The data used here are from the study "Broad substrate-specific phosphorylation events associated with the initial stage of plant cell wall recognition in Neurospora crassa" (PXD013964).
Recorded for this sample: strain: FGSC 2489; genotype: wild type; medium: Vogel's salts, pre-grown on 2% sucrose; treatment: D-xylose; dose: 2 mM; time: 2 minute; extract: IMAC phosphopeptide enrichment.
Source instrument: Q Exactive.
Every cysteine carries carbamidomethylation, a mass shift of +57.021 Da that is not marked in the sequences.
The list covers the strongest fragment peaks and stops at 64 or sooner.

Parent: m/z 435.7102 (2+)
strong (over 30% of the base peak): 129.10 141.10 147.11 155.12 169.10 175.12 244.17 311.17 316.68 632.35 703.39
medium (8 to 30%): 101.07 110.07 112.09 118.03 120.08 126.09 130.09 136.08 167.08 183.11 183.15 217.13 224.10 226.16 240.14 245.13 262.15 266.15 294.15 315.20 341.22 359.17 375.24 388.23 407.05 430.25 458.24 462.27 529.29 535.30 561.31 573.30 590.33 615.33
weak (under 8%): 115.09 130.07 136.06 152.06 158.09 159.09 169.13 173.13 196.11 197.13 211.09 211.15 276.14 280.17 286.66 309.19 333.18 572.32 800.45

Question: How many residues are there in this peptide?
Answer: Length: 7 residues.

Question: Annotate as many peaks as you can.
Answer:
ion	m/z
y1+ +K	147.11
y2+ +P	244.17
y3+ +A	315.20
y4+ +F	462.27
y5+ +Q	590.33
y1-H2O+	129.10
y1-NH3+	130.09
y2-H2O+	226.16
y5-NH3+	573.30
b2-H3PO4+	183.11
b3-H3PO4+	311.17
b4-H3PO4+	458.24
imm(Q)	101.07
imm(F)	120.08

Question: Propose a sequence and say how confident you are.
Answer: S[+79.9663]LQFAPK
Posterior probability: 0.99

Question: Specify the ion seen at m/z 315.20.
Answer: m/z 315.20: y3+, the last 3 residues (APK), charge 1+.

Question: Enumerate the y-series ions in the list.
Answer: y1, y2, y3, y4 and y5.